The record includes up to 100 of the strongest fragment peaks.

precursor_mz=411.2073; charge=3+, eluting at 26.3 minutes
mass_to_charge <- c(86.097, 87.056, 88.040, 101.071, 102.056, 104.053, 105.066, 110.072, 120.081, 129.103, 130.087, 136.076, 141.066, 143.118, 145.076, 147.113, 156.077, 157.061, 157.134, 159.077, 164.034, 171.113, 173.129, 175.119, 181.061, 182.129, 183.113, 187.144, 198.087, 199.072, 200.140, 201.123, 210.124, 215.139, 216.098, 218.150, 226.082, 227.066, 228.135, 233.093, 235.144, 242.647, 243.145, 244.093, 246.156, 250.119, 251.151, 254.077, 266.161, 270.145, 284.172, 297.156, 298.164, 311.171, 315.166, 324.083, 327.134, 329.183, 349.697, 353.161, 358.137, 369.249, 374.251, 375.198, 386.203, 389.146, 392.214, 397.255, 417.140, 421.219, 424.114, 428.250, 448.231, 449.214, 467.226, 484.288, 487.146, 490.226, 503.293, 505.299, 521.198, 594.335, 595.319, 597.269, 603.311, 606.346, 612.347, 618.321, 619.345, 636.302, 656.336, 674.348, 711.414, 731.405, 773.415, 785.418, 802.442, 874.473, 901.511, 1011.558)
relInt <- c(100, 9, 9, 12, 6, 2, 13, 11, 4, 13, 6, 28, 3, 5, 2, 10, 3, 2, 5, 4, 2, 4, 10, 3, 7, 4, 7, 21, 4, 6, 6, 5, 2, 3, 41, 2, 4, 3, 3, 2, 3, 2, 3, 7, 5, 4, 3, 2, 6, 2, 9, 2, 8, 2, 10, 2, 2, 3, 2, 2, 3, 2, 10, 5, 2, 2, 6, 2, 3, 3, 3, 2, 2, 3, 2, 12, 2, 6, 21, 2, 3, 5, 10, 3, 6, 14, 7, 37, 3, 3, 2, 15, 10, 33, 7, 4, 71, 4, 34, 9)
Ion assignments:
147.113	y1
284.172	y2
397.255	y3
484.288	y4
242.647	y4²⁺
612.347	y5
711.414	y6
874.473	y7
244.093	b2
358.137	b3
521.198	b4
129.103	y1-H2O
130.087	y1-NH3
266.161	y2-H2O
594.335	y5-H2O
595.319	y5-NH3
298.164	y5-NH3²⁺
226.082	b2-H2O
227.066	b2-NH3
87.056	a1
216.098	a2
297.156	int(VQS-H2O)
315.166	int(VQS)
86.097	imm. L/I
101.071	imm. Q
102.056	imm. E
110.072	imm. H
136.076	imm. Y
Rank 1: NENYVQSLHK (prob. 0.99)
Elemental formula: C53H82N16O18
Monoisotopic mass: 1230.5993 Da
Explained intensity: 41%
Cleavages seen: 8 of 9
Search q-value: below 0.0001
Measured neutral mass: 1230.600 Da
Stretches of unproven order: N1-E2
Probable second peptide in the scan: ISQVALDEARK/3 at m/z 410.57, with b2 201.123, b3 329.183, y3 374.251, b4 428.250, y4 503.293, y5 618.321, y6 731.405, y7 802.442, y8 901.511

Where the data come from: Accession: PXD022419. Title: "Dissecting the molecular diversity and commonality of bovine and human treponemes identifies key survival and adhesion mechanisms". Recorded for this sample: organism: Treponema phagedenis; material: cell pellet. The proteins underwent trypsin digestion. The instrument used was Q Exactive.